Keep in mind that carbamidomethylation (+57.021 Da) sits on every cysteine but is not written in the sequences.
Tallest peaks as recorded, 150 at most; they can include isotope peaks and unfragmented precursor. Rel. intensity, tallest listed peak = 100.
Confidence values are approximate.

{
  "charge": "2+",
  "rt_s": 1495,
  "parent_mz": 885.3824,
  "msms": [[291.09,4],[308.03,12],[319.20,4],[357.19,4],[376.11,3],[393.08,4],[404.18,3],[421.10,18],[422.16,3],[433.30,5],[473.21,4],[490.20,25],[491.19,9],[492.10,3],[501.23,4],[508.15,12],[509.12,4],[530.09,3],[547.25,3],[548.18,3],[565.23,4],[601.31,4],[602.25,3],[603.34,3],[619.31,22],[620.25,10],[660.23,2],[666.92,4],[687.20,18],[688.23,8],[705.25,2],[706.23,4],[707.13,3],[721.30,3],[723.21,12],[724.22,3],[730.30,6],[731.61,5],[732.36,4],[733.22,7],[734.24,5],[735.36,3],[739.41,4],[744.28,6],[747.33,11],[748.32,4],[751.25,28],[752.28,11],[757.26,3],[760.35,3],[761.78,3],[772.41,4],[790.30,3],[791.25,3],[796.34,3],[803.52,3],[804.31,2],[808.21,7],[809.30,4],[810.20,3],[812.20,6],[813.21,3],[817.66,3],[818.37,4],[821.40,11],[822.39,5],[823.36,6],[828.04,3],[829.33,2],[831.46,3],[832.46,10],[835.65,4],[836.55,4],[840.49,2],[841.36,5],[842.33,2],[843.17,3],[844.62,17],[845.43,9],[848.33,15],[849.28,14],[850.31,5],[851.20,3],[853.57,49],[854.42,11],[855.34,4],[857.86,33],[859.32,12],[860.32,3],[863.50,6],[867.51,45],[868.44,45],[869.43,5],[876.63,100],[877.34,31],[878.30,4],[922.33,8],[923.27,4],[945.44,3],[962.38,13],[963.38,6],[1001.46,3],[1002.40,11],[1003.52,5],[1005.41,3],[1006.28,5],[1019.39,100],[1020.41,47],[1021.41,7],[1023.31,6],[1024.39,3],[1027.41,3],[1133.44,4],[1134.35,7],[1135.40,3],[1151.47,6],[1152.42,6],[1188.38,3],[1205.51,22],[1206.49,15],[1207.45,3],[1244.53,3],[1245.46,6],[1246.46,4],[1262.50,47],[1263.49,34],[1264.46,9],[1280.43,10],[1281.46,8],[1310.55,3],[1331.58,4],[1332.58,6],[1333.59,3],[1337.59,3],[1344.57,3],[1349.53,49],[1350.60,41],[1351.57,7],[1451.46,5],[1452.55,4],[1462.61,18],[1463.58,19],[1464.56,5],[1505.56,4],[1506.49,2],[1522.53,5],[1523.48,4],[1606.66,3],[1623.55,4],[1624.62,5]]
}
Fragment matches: 319.20 (y3 +ATK) | 433.30 (y4 +N) | 490.20 (y5 +G) | 619.31 (y6 +E) | 747.33 (y7 +Q) | 848.33 (y8 +T) | 962.38 (y9 +N) | 1019.39 (y10 +G) | 1205.51 (y11 +W) | 1262.50 (y12 +G) | 1349.53 (y13 +S) | 1462.61 (y14 +I) | 308.03 (b2 +CM[Oxidation]) | 421.10 (b3 +I) | 508.15 (b4 +S) | 565.23 (b5 +G) | 751.25 (b6 +W) | 808.21 (b7 +G) | 922.33 (b8 +N) | 1023.31 (b9 +T) | 1151.47 (b10 +Q) | 1280.43 (b11 +E) | 1337.59 (b12 +G) | 1451.46 (b13 +N) | 1522.53 (b14 +A) | 1623.55 (b15 +T) | 730.30 (y7-NH3) | 1001.46 (y10-H2O) | 1002.40 (y10-NH3) | 1244.53 (y12-H2O) | 1245.46 (y12-NH3) | 1331.58 (y13-H2O) | 733.22 (b6-H2O) | 790.30 (b7-H2O) | 1005.41 (b9-H2O) | 1006.28 (b9-NH3) | 1133.44 (b10-H2O) | 1134.35 (b10-NH3) | 1505.56 (b14-NH3) | 1606.66 (b15-NH3) | 393.08 (a3) | 723.21 (a6) | 876.63 (parent-H2O++) | 877.34 (parent-NH3++) | 422.16 (b3 iso1) | 491.19 (y5 iso1) | 509.12 (b4 iso1) | 620.25 (y6 iso1) | 748.32 (y7 iso1) | 752.28 (b6 iso1) | 809.30 (b7 iso1) | 923.27 (b8 iso1) | 963.38 (y9 iso1) | 1003.52 (y10-NH3 iso1) | 1020.41 (y10 iso1) | 1024.39 (b9 iso1) | 1135.40 (b10-NH3 iso1) | 1206.49 (y11 iso1) | 1246.46 (y12-NH3 iso1) | 1263.49 (y12 iso1) | 1281.46 (b11 iso1) | 1350.60 (y13 iso1) | 1452.55 (b13 iso1) | 1463.58 (y14 iso1) | 1506.49 (b14-NH3 iso1) | 1523.48 (b14 iso1) | 1624.62 (b15 iso1)
Leading candidate: CM[Oxidation]ISGWGNTQEGNATK (0.99)
Mods: oxidation on M2
Error: -0.4 ppm
Backbone bonds with an ion: 14 of 15
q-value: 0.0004
Neutral mass: 1768.750 Da
Order not fixed by the main ion series: C1-M2

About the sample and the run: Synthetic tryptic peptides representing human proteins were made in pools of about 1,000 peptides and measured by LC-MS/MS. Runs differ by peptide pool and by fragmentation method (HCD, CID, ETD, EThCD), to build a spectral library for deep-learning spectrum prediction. Conditions of this sample: run type: standard; material: synthetic tryptic peptide pool. Setup: Orbitrap Fusion ETD, CID. Fragment tolerance: 0.5 m/z. These are synthetic peptides, not a digest.